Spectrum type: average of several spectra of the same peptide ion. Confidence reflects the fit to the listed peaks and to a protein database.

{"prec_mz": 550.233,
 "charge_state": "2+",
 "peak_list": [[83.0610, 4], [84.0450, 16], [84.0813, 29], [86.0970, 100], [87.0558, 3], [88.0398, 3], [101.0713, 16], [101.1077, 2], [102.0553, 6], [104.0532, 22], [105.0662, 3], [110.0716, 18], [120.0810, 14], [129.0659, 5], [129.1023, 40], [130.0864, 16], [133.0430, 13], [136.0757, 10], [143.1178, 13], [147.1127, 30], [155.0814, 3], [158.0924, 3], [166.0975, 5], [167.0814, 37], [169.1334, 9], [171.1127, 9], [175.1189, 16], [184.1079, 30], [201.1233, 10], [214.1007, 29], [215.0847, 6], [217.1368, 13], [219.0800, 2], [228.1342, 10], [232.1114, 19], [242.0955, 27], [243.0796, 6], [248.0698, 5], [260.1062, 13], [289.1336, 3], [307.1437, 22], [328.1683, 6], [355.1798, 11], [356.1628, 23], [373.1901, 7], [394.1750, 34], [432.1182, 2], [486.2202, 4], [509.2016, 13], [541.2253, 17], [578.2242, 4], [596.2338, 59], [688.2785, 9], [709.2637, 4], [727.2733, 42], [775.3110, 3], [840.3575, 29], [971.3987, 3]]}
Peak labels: y1 +K at 147.1127, y2 +C[Carbamidomethyl] at 307.1437, y3 +S at 394.1750, y4 +D at 509.2016, y5 +S at 596.2338, y6 +M at 727.2733, y7 +L at 840.3575, y8 +M at 971.3987, b2 +QM at 260.1062, b3 +L at 373.1901, y1-18 at 129.1023, y1-17 at 130.0864, y2-18 at 289.1336, y5-18 at 578.2242, y6-18 at 709.2637, b2-18 at 242.0955, b2-17 at 243.0796, b3-18 at 355.1798, b3-17 at 356.1628, b6-18 at 688.2785, b7-18 at 775.3110, a1 at 101.0713, a2 at 232.1114, prec-18^2+ at 541.2253, MS internal at 219.0800, SC[Carbamidomethyl] internal at 248.0698, imm Q-17 at 84.0450, imm K-17 at 84.0813, imm L/I at 86.0970, imm D at 88.0398, imm K at 101.1077, imm M at 104.0532, imm C(cam) at 133.0430
Possible identities:
#1 QMLMSDSC[Carbamidomethyl]K	99%
Molecular formula: C42H74N12O16S3
Theoretical neutral mass: 1098.4508 Da
Matched intensity: 71%
Backbone bonds with an ion: 8 of 8
Species: Escherichia coli
Order not shown by the fragments: none

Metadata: The biological material was derived from Escherichia coli. Ions fragmented via HCD.